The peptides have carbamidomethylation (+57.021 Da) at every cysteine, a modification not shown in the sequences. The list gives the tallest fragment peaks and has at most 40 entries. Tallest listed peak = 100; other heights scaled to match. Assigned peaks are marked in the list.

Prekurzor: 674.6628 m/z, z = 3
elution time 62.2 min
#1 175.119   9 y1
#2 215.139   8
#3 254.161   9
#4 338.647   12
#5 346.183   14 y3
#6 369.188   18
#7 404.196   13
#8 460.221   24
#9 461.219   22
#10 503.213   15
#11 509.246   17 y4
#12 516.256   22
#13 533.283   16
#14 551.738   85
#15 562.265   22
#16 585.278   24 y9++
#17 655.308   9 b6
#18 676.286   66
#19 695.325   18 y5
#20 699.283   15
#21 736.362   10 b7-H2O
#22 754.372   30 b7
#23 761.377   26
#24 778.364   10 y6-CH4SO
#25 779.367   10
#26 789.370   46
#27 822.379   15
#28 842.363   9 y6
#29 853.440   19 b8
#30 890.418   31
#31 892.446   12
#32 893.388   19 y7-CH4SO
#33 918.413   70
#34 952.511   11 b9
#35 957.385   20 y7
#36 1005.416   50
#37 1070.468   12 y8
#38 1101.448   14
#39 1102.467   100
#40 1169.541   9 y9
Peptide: EGPKENVVVIDM(ox)WYGNR (secure)
Modified residues: oxidation on M12; Monoisotopic mass: 2020.9677 Da; Intensity explained: 25%; Bonds covered: 10 of 16

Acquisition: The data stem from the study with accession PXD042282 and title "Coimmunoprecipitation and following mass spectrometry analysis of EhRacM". The sample was obtained from Entamoeba histolytica HM-1:IMSS. Sample conditions: strain: HM-1:IMSS; material: trophozoites; genotype: HA-EhRacM overexpression; treatment: DSP crosslinking; medium: BIS medium; extract: anti-HA co-immunoprecipitation eluate. Enzyme: trypsin. MS/MS acquired on Orbitrap Fusion Lumos.